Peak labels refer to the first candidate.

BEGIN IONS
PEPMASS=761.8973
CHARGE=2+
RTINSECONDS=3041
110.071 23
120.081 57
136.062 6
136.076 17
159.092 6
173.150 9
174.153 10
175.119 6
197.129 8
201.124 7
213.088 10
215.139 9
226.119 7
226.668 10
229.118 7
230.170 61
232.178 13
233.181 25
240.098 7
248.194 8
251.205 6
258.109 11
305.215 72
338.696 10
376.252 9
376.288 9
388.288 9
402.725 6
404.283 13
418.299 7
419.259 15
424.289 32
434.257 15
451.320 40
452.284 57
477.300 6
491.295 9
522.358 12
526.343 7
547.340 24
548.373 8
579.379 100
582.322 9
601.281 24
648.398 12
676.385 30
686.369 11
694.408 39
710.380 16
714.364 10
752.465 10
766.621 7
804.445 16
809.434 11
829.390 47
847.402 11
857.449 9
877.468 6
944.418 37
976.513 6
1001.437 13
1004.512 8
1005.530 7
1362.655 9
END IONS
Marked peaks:
| m/z | ion |
|---|---|
| 451.320 | y1 |
| 522.358 | y2 |
| 579.379 | y3 |
| 694.408 | y4 |
| 809.434 | y5 |
| 452.284 | b1 |
| 601.281 | b2 |
| 714.364 | b3 |
| 829.390 | b4 |
| 944.418 | b5 |
| 1001.437 | b6 |
| 424.289 | a1 |
| 686.369 | a3 |
| 201.124 | int. LD-CO |
| 229.118 | int. LD |
| 120.081 | imm. F |
| 305.215 | intact tag |
Suggested sequence: [TMTpro]-FC[Methylthio]LDN[Deamidated]GAK[TMTpro]
Estimated probability: 99%
Elemental formula: C54[13C]14H109N11[15N]4O19S2 | Precursor mass error: -1.1 ppm | Bonds covered: 7 of 7 | Protein's organism: Homo sapiens | Precursor neutral mass: 1521.780 Da | Order taken from the database: none

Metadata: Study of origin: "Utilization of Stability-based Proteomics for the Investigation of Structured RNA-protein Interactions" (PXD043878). The sample under study is from Homo sapiens. Conditions of this sample: strain: LNCaP; material: nuclear lysate. Proteins were cut into peptides with trypsin. Instrument used: Orbitrap Exploris 480. Fragmentation used: HCD.